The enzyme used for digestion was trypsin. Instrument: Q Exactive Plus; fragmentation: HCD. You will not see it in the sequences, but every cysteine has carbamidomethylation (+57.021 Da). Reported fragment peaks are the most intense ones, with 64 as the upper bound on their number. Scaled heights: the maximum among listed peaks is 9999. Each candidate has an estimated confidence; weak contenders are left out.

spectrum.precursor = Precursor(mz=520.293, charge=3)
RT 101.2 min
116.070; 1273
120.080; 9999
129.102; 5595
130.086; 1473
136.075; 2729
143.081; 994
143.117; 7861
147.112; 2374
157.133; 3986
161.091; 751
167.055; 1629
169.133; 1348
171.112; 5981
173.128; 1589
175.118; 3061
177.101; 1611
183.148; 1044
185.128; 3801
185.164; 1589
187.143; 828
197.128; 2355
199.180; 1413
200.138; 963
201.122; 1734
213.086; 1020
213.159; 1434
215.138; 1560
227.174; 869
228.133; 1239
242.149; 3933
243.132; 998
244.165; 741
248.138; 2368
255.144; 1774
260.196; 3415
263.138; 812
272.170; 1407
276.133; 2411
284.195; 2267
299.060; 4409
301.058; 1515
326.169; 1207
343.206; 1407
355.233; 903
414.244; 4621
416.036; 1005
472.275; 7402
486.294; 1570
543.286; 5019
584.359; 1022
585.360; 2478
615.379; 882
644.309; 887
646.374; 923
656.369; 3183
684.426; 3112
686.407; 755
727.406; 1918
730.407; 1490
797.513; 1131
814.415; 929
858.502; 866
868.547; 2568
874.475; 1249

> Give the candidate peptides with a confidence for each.
LAATGVTAFALEAAPR (near certain, 99%)

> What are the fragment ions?
y1 175.118; y2 272.170; y3 343.206; y4 414.244; y5 543.286; y6 656.369; y7 727.406; y8 874.475; b2 185.128; y2-NH3 255.144; a2 157.133; imm F 120.080

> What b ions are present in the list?
b2.